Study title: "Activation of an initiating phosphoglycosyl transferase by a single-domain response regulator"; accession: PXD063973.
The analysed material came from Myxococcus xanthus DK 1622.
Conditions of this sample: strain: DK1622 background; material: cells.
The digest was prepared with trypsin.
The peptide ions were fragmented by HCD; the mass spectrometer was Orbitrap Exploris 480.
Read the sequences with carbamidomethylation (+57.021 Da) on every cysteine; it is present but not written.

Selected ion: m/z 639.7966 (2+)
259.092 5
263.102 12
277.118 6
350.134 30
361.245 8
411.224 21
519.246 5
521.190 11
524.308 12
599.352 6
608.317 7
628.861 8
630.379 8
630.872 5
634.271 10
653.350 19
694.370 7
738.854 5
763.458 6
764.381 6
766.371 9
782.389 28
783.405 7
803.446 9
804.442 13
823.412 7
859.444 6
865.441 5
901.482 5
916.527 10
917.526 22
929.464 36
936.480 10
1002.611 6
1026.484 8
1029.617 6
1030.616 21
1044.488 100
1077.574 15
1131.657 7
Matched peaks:
259.092	int. EE
263.102	int. FD
277.118	int. FE
350.134	b3
411.224	y3
519.246	int. FEEL
521.190	int. DFEE
524.308	y4
653.350	y5
764.381	y6-H2O
782.389	y6
929.464	y7
1026.484	y8-H2O
1044.488	y8
Call: SFDFEELYTK, 0.99
Modifications: none
Elemental formula: C60H83N11O20
Explained intensity: 57%
Cleavages seen: 6 of 9
From protein: Inner membrane protein YqiK (MXAN_3571, Q1D6G2)
Residues: 145-154
Taxon: Myxococcus xanthus
Precursor neutral mass: 1277.579 Da
Further peaks fit a co-eluting peptide: RLTLDGFILTK/2 at m/z 638.89, with y3 361.245, b5 599.352, b7 803.446, b8 916.527